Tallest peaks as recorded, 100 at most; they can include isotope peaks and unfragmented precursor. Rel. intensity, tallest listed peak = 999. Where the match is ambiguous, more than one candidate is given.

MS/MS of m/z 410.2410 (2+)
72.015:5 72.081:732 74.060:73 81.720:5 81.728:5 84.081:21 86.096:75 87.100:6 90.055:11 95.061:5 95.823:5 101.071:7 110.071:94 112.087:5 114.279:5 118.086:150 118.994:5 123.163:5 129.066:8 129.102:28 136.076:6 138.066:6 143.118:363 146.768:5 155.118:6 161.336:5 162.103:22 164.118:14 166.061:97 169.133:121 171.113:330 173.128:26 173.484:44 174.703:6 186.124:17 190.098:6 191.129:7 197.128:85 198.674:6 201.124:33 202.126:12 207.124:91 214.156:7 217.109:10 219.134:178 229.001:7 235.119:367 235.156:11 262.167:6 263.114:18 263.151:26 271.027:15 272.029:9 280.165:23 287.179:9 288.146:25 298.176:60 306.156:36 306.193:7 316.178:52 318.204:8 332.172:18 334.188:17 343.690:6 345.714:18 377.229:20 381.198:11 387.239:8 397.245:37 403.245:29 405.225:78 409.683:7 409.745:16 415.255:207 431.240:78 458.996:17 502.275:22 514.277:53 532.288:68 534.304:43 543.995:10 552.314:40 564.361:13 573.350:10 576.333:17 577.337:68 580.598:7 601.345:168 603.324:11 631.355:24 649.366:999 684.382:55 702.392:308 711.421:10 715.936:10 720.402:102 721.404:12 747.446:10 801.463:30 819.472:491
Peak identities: 72.08 -> immonium V, 74.06 -> immonium T, 110.07 -> immonium H, 118.09 -> y1, 143.12 -> a2, 169.13 -> internal-PV-CO, 171.11 -> b2, 197.13 -> internal-PV, 201.12 -> y2-H2O, 202.13 -> y2-H2O isotope, 207.12 -> internal-PH-CO, 219.13 -> y2, 235.12 -> internal-PH, 280.17 -> internal-PVT-H2O, 298.18 -> internal-PVT, 306.16 -> internal-APH, 316.18 -> y6-H2O++, 318.20 -> y3, 332.17 -> internal-PHP, 334.19 -> internal-HPV, 377.23 -> a4, 397.25 -> y4-H2O, 405.23 -> b4, 415.26 -> y4, 431.24 -> internal-PHPV, 502.28 -> b5, 532.29 -> internal-PHPVT, 534.30 -> y5-H2O, 552.31 -> y5, 573.35 -> a6, 601.35 -> b6, 631.36 -> y6-H2O, 649.37 -> y6, 684.38 -> b7-H2O, 702.39 -> b7, 720.40 -> y7, 721.40 -> y7 isotope, 819.47 -> precursor
ID: VAPHPVTV
Chance of being right: 99%
Modified residues: none
Cleavages seen: 7 of 7
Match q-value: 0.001
Source protein: Myelin-associated neurite-outgrowth inhibitor (FAM168B, A1KXE4)
Location: 170-177
Taxon: Homo sapiens
Neutral mass: 818.467 Da
Residues the ladder does not order: none

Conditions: Source organism: Homo sapiens. Recorded for this sample: run type: fraction series; strain: SK-N-MC expressing HLA-A*02:01; material: cells; health: Ewing sarcoma; treatment: untreated; extract: HLA class I peptides (bb7.2 immunoprecipitation); fraction: 2. The analysis was done without digesting the sample with a protease. The experiment used Orbitrap Fusion as its mass spectrometer.